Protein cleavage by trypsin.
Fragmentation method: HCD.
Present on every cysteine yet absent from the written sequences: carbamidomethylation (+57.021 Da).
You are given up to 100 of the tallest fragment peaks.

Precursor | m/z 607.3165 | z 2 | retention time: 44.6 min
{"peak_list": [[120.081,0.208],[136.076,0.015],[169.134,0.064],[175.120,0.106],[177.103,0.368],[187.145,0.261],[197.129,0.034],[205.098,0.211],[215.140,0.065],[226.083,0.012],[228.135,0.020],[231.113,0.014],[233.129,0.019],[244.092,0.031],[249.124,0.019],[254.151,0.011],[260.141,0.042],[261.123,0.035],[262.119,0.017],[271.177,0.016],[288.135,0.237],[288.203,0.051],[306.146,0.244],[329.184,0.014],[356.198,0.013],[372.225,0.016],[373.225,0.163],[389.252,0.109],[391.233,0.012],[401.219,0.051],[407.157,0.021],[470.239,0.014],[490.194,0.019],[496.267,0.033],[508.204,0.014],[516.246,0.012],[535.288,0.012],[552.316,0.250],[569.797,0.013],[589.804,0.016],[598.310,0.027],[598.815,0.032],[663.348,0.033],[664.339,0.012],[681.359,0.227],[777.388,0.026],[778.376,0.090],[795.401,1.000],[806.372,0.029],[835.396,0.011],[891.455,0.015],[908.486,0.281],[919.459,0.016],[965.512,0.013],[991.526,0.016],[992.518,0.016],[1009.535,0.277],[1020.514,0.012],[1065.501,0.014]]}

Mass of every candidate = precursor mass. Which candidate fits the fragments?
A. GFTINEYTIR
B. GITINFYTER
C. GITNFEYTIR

Candidate A. The b and y ions that match come to 10 for A, 1 for B and 5 for C.

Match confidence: very strong, 99%
Marked peaks: 175.120 y1, 288.203 y2, 389.252 y3, 552.316 y4, 681.359 y5, 795.401 y6, 908.486 y7, 1009.535 y8, 205.098 b2, 306.146 b3, 271.177 y2-NH3, 372.225 y3-NH3, 535.288 y4-NH3, 663.348 y5-H2O, 664.339 y5-NH3, 777.388 y6-H2O, 778.376 y6-NH3, 891.455 y7-NH3, 991.526 y8-H2O, 496.267 y8-H2O++, 569.797 y9-H2O++, 288.135 b3-H2O, 401.219 b4-H2O, 516.246 b5-NH3, 177.103 a2, 598.310 p-H2O++, 187.145 TI-CO internal, 197.129 TI-H2O internal, 215.140 TI internal, 226.083 NE-H2O internal, 228.135 IN internal, 231.113 FT-H2O internal, 244.092 NE internal, 249.124 FT internal, 329.184 TIN internal, 407.157 NEY internal, 508.204 NEYT internal, 120.081 F immonium, 136.076 Y immonium, 598.815 p-H2O++ 13C